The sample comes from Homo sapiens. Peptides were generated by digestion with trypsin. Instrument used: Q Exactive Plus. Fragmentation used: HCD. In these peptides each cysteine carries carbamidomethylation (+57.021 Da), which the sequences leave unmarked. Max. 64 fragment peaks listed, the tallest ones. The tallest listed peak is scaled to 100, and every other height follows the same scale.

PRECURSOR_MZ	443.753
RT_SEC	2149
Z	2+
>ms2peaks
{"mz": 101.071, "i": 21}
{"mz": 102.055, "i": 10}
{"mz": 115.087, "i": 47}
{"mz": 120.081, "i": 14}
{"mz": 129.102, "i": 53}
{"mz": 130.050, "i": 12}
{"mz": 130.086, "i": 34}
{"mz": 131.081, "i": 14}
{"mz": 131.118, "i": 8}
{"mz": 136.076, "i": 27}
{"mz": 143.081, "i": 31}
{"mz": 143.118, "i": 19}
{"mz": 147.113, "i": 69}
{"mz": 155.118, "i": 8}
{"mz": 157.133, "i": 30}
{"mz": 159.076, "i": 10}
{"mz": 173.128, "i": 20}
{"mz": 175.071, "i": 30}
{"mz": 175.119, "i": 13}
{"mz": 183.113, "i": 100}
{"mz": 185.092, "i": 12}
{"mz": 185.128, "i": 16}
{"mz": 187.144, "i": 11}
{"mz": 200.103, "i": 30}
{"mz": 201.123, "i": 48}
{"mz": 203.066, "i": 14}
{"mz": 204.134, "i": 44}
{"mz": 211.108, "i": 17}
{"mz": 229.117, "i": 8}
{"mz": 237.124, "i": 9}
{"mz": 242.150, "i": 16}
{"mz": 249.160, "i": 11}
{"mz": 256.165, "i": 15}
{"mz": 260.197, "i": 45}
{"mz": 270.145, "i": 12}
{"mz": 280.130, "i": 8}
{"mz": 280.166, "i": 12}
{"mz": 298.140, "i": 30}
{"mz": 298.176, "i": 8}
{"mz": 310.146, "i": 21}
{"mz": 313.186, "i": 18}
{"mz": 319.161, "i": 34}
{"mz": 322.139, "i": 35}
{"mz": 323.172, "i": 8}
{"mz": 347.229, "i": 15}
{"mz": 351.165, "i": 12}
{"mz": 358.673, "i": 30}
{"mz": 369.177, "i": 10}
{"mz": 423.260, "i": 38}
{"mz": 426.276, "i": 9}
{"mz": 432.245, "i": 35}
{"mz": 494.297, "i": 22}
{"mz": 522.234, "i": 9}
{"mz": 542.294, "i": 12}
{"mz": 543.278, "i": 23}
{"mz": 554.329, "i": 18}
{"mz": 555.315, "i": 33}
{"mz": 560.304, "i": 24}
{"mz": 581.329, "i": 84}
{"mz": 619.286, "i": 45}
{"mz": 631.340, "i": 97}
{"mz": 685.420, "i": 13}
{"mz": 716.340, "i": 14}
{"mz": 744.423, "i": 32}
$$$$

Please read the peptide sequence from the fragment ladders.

The precursor sits at m/z 443.753 with charge 2+, so the neutral mass is 885.491 Da.

y series, reading in from the C-terminus, initial value water plus a proton (19.018):
y1 147.113: +128.095 = K
y2 204.134: +57.021 = G
y3 319.161: +115.027 = perhaps D
y4 432.245: +113.084 = L/I
y5 560.304: +128.059 = Q
y6 631.340: +71.036 = A
y7 744.423: +113.083 = L/I
From the end of the y ladder to the whole peptide (MH+): 142.08 = perhaps A + A

b series, reading in from the N-terminus, initial value a proton (1.007):
b2 143.081: +142.074 = perhaps A + A
b3 256.165: +113.084 = L/I

These singly charged ions give only part of the sequence: [gap 142.074]LAQL[gap 115.027]GK. Each L may be isoleucine.

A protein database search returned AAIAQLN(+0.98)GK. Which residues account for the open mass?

142.074 Da is AA, whose residues add up to 142.074.
115.027 Da is N(+0.98), whose residues add up to 115.027.
The peptide's calculated mass is 885.492 Da.

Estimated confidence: very strong
Peak identities: 101.071 is immonium Q, 115.087 is a2, 129.102 is y1-H2O, 130.086 is y1-NH3, 143.081 is b2, 147.113 is y1, 204.134 is y2, 256.165 is b3, 313.186 is internal IAQ, 319.161 is y3, 432.245 is y4, 543.278 is y5-NH3, 560.304 is y5, 631.340 is y6, 744.423 is y7